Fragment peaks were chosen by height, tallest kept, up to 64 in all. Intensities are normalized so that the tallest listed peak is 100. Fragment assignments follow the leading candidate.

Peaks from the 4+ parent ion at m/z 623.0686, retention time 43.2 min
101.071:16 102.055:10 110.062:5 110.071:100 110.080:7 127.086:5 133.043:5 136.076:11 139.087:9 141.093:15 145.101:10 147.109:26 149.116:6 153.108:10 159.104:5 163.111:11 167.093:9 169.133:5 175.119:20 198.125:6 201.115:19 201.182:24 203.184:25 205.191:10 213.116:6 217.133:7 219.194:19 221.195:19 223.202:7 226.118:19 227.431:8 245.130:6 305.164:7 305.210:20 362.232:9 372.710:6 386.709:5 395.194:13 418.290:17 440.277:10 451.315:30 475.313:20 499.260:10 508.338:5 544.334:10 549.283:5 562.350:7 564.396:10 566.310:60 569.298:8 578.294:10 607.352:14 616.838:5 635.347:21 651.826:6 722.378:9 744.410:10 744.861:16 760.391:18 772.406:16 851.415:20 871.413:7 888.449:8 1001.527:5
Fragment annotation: 175.119 = y1 +R, 566.310 = y4 +PFF, 760.391 = y6 +GH, 888.449 = y7 +Q, 1001.527 = y8 +I, 418.290 = b1 +[iTRAQ8plex]-L, 475.313 = b2 +G, 635.347 = b3 +C[Carbamidomethyl], 772.406 = b4 +H, 386.709 = b4^2, 499.260 = b6^2 +PQ, 578.294 = b8^2 +TG, 651.826 = b9^2 +F, 744.861 = b11^2 +AD, 305.164 = y2-NH3, 549.283 = y4-NH3, 871.413 = y7-NH3, 569.298 = b8-H2O^2, 607.352 = a3, 744.410 = a4, 198.125 = internal PQ-CO, 226.118 = internal PQ, 101.071 = immonium Q, 110.071 = immonium H, 133.043 = immonium C(cam), 305.210 = whole tag
Peptide: [iTRAQ8plex]-LGC[Carbamidomethyl]HPQTGFADIQGHPFFR (99%)
Elemental formula: C106[13C]7H165N32[15N]O29S | Calculated mass: 2488.2377 Da | Error: +3.1 ppm | Share of listed intensity explained: 51% | Bonds covered: 12 of 18 | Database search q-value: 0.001 | Observed mass: 2488.245 Da

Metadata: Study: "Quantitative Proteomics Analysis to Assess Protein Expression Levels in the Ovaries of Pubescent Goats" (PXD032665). Organism(s): Capra hircus. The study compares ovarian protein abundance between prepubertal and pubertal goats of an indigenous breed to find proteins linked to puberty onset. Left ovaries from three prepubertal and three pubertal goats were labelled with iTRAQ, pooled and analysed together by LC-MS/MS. Sample details: strain: Anhui white goat; material: ovary; itraq mix: prepubertal and pubertal ovaries. The protein sample was treated with trypsin for digestion. Mass spectrometer: Q Exactive HF.